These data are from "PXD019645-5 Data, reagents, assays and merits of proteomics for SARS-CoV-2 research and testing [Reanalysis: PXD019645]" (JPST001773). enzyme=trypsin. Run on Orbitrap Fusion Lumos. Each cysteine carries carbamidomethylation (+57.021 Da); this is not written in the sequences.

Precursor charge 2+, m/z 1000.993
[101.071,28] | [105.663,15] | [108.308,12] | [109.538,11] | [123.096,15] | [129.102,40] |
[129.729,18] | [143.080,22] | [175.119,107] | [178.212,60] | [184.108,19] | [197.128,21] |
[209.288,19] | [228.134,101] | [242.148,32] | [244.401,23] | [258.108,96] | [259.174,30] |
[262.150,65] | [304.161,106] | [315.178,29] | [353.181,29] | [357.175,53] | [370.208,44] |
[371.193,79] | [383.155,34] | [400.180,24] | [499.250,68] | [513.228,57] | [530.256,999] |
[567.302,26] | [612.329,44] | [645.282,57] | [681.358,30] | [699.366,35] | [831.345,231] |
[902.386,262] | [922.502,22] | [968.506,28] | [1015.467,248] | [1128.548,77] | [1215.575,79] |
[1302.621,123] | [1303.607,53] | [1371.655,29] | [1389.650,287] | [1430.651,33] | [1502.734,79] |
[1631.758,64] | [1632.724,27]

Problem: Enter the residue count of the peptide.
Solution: Its length is 19 residues.

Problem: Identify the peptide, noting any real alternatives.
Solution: AAVQELSSSILAGEDPEER [0.99]

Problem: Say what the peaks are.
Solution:
- 530.26: y4
- 1389.65: y13
- 902.39: y8
- 1015.47: y9
- 831.35: y7
- 1302.62: y12
- 175.12: y1
- 304.16: y2
- 228.13: int(VQ)
- 258.11: int(QE)
- 1215.58: y11
- 1502.73: y14
- 371.19: int(QEL)
- 1128.55: y10
- 499.25: b5
- 1631.76: y15
- 645.28: y5
- 513.23: y4-NH3
- 357.18: int(VQE)
- 370.21: b4
- 612.33: b6
- 699.37: b7
- 242.15: b3
- 681.36: b7-H2O
- 1371.66: y13-H2O
- 353.18: b4-NH3
- 101.07: imm. Q
- 968.51: b10-H2O
- 143.08: b2